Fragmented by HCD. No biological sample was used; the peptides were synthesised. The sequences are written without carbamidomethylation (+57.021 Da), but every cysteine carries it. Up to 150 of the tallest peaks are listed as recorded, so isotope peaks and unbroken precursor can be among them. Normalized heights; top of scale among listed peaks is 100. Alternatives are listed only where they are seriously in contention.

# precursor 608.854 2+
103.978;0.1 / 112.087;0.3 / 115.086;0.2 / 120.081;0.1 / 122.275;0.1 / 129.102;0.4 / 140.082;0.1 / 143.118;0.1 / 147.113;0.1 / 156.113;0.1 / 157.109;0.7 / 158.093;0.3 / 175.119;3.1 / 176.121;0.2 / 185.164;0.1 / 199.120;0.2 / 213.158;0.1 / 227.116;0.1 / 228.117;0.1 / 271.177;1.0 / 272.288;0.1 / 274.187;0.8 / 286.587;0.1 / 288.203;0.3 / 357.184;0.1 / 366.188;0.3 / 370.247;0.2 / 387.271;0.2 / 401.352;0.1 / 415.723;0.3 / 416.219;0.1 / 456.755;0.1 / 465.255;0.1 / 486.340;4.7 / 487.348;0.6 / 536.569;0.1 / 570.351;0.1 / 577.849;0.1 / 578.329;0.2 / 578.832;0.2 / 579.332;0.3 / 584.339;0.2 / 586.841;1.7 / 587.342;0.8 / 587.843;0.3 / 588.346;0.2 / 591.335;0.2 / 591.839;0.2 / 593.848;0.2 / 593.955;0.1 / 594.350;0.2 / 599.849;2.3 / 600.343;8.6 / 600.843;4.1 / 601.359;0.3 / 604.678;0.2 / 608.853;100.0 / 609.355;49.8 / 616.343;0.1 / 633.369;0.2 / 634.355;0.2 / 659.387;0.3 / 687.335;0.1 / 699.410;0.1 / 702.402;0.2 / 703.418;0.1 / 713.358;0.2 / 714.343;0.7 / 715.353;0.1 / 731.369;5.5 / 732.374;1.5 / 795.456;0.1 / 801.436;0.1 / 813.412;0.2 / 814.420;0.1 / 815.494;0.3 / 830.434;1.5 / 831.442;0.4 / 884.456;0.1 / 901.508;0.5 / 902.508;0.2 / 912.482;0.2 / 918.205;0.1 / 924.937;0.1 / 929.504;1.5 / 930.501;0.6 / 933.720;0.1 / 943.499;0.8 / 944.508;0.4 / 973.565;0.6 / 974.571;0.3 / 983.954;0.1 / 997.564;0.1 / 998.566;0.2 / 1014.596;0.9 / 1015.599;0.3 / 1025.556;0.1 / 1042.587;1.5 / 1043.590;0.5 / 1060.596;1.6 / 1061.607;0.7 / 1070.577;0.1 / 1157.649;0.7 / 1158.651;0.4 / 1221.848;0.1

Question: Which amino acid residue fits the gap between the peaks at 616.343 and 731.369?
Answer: The peaks are 115.026 apart, matching aspartate (D) with residue mass 115.027.

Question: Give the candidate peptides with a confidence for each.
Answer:
1) RSGTLTDVVLR: high

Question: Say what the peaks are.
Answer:
175.119  y1
288.203  y2
387.271  y3
486.340  y4
601.359  y5
702.402  y6
815.494  y7
973.565  y9
1060.596  y10
616.343  b6
731.369  b7
366.188  b7²⁺
830.434  b8
415.723  b8²⁺
929.504  b9
465.255  b9²⁺
1042.587  b10
157.109  y1-H2O
158.093  y1-NH3
271.177  y2-NH3
370.247  y3-NH3
584.339  y5-NH3
227.116  b2-NH3
713.358  b7-H2O
714.343  b7-NH3
357.184  b7-H2O²⁺
813.412  b8-NH3
912.482  b9-NH3
1025.556  b10-NH3
588.346  a6
901.508  a9
1014.596  a10
599.849  p-H2O²⁺
600.343  p-NH3²⁺
608.853  p²⁺
185.164  internal VL-CO
213.158  internal VL
112.087  imm R-NH3
176.121  y1 13C
600.843  p-NH3²⁺ 13C
609.355  p²⁺ 13C
715.353  b7-NH3 13C
732.374  b7 13C
814.420  b8-NH3 13C
831.442  b8 13C
902.508  a9 13C
930.501  b9 13C
974.571  y9 13C
1015.599  a10 13C
1043.590  b10 13C
1061.607  y10 13C